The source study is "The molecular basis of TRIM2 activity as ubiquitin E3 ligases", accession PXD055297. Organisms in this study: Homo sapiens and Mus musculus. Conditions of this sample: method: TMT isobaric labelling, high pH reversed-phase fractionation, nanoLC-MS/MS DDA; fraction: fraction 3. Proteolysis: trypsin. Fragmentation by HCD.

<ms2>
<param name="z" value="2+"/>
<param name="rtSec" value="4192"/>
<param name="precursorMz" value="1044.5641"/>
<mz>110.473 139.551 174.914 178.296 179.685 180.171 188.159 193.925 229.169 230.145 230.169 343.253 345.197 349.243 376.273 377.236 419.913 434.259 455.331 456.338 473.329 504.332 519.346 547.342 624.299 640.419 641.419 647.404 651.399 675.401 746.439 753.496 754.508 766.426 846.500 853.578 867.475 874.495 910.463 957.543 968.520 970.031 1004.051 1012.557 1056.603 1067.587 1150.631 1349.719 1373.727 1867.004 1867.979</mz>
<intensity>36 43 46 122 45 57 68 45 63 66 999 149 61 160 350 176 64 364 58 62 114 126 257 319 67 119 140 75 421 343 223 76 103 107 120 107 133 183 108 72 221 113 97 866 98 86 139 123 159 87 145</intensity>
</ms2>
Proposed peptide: (+229.16)-FGIQAQM(+15.99)VTTDFQK(+229.16) (secure, 99%)
Modified residues: a TMT 6/10/11-plex tag on the N-terminus, oxidation on M7 and a TMT 6/10/11-plex tag on K14; Explained intensity: 72%; Bonds covered: 13 of 13; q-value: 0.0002; Neutral mass: 2087.114 Da; Stretches of unproven order: none
Interpreted peaks:
230.169,tag ion
1012.557,precursor-CH4SO^2+
651.399,y3
434.259,b2
376.273,y1
675.401,b4
547.342,b3
519.346,a3
746.439,b5
968.520,y6
874.495,b6
377.236,b1
349.243,a1
1373.727,b11-CH4SO
1150.631,y8-CH4SO
867.475,y5
504.332,y2
1349.719,y10-CH4SO
846.500,a6
766.426,y4
1056.603,b8-CH4SO
1067.587,y7
647.404,a4